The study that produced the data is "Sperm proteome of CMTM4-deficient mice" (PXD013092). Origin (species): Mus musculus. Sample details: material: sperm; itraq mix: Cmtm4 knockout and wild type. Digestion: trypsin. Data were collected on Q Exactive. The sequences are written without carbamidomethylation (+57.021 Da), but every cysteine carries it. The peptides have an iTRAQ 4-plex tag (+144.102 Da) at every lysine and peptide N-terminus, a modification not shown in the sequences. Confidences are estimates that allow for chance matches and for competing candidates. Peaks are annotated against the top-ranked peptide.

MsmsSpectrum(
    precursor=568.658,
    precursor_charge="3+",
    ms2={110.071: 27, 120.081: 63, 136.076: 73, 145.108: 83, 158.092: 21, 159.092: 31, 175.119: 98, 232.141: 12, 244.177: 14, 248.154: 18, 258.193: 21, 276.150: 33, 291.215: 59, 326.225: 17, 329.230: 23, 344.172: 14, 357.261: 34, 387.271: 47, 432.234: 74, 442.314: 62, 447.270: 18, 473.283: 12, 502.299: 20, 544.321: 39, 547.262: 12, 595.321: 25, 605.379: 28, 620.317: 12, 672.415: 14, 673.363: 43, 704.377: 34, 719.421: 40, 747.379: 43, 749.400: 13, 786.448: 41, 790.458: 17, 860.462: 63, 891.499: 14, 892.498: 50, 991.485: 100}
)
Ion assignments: 175.119 (y1+); 145.108 (whole tag); 136.076 (imm. Y); 442.314 (b3+); 673.363 (y6+); 786.448 (y7+); 719.421 (b5+); 544.321 (y5+); 605.379 (b4+); 329.230 (b2+); 158.092 (y1-NH3+); 790.458 (b6+); 232.141 (y2+); 473.283 (y4+)
Proposed sequence: ALLYNAQLEALQGR - 99%
Molecular formula: C73[13C]3H126N21[15N]O22; Calculated monoisotopic mass: 1702.9488 Da; Intensity explained: 40%; Bonds covered: 11 of 13; Source protein: Peroxisomal ATPase PEX1 (Pex1, Q5BL07); Location: 1050-1063; Precursor neutral mass: 1702.952 Da